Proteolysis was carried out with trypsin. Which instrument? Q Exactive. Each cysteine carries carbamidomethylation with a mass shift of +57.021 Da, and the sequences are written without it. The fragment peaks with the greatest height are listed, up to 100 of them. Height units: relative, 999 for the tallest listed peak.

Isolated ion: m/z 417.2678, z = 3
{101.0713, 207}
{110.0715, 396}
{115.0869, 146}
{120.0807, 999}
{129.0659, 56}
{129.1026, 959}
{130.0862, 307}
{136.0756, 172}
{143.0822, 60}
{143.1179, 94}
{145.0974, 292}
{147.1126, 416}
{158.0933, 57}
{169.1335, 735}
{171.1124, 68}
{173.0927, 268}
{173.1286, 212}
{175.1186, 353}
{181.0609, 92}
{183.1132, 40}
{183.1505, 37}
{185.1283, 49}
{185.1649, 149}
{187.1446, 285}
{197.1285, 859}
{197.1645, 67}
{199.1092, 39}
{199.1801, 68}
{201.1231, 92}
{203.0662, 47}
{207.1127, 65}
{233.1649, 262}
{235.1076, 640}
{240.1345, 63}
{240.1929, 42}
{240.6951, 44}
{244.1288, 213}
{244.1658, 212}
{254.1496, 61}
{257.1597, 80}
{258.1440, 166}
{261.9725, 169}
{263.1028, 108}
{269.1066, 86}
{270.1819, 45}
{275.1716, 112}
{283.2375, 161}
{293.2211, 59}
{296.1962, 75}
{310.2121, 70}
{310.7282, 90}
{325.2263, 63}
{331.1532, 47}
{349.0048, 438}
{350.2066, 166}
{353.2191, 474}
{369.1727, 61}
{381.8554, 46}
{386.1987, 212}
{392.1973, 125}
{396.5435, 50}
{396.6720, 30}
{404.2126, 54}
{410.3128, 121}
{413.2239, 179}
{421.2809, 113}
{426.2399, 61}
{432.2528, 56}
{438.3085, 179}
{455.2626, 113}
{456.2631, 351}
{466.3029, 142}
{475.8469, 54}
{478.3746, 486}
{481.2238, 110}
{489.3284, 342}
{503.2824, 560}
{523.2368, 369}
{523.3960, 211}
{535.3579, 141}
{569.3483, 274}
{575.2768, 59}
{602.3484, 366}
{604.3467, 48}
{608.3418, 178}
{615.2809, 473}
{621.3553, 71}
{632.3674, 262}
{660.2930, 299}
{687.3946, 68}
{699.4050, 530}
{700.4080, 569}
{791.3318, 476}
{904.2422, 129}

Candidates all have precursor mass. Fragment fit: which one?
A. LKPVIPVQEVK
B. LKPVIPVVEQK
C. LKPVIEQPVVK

Candidate B.

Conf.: almost certain, 99%
Matched peaks: Q immonium 101.0713, y1-H2O 129.1026, y1-NH3 130.0862, y1 147.1126, y2-H2O 257.1597, y2-NH3 258.1440, y2 275.1716, y6^2 350.2066, y3-H2O 386.1987, y3 404.2126, a4 410.3128, b4-NH3 421.2809, b4 438.3085, y4 503.2824, y5 602.3484, y6 699.4050